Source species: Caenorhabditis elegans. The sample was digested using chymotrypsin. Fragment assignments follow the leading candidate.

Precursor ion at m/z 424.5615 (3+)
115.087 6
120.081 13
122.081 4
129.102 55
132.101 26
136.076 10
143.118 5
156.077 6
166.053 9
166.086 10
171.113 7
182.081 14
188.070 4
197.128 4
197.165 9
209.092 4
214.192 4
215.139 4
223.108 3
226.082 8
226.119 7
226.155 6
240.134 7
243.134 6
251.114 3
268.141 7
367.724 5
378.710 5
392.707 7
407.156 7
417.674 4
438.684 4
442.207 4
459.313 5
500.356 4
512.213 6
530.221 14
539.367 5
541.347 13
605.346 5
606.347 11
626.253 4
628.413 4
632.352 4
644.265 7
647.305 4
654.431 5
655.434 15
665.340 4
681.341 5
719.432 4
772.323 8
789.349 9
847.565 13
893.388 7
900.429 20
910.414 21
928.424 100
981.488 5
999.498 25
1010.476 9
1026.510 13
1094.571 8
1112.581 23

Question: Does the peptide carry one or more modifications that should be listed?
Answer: None to report.

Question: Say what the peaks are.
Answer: 132.101 y1 | 500.356 y4 | 628.413 y5 | 530.221 b4 | 644.265 b5 | 772.323 b6 | 928.424 b7 | 268.141 b2-H2O | 512.213 b4-H2O | 626.253 b5-H2O | 910.414 b7-H2O | 1010.476 b8-NH3 | 900.429 a7

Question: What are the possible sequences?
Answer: EREDNQRVIL, secure

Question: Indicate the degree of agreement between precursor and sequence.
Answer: The theoretical value, m/z 424.5616, yields a relative error of -0.2 ppm.

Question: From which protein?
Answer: Transcription initiation factor IIF subunit alpha (gtf-2f1, Q17558), residues 54 to 63.

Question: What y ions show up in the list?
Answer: y1, y4 and y5.

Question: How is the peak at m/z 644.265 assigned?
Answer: m/z 644.265 is due to b5, that is, the first 5 residues (EREDN), charge 1+.